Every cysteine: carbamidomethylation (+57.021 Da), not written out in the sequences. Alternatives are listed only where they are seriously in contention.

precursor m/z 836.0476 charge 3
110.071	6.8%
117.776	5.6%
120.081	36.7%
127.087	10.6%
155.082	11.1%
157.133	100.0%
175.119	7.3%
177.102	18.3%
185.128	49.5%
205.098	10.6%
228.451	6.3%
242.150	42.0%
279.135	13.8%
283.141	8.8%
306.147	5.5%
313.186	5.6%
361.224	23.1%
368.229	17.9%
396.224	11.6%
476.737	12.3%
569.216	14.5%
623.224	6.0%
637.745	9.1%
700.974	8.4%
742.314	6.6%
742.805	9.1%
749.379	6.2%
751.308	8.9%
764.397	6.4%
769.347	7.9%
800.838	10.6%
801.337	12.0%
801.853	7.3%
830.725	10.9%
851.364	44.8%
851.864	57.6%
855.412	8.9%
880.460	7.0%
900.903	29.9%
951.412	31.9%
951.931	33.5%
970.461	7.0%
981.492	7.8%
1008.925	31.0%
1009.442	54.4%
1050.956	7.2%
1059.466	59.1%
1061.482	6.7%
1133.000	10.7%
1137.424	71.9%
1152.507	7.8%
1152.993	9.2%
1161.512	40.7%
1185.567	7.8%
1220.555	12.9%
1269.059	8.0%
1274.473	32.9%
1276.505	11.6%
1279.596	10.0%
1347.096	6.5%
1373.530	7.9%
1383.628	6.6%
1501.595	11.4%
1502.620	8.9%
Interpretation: ALGFTDTVTVQVHPQCECQCR [0.99]
Modified residues: only the fixed ones
Molecular formula: C103H164N32O35S3
Calculated mass: 2505.1199 Da
Mass error: +0.4 ppm
Explained intensity: 68%
Cleavages seen: 13 of 20
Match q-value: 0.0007
From protein: Integrin beta (Itgb2, A0A9K3Y824)
Location: 430-450
Residues whose order the peaks leave open: A1-L2, P14-C20
Peak identities: 175.12: y1 | 1137.42: y8 | 569.22: y8++ | 1274.47: y9 | 637.75: y9++ | 1373.53: y10 | 1501.60: y11 | 751.31: y11++ | 800.84: y12++ | 851.36: y13++ | 900.90: y14++ | 951.41: y15++ | 1008.93: y16++ | 1059.47: y17++ | 1133.00: y18++ | 1161.51: y19++ | 185.13: b2 | 242.15: b3 | 742.31: y11-H2O++ | 742.81: y11-NH3++ | 1050.96: y17-NH3++ | 1152.51: y19-H2O++ | 1152.99: y19-NH3++ | 157.13: a2 | 177.10: internal GF-CO | 205.10: internal GF | 306.15: internal GFT | 110.07: Imm-H | 120.08: Imm-F | 801.34: y12++ isotope | 851.86: y13++ isotope

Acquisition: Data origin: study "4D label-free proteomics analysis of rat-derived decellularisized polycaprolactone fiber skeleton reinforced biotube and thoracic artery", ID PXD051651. The sample was obtained from Rattus norvegicus. The peptides result from digestion with trypsin. How were the spectra acquired? On Orbitrap Fusion, using HCD.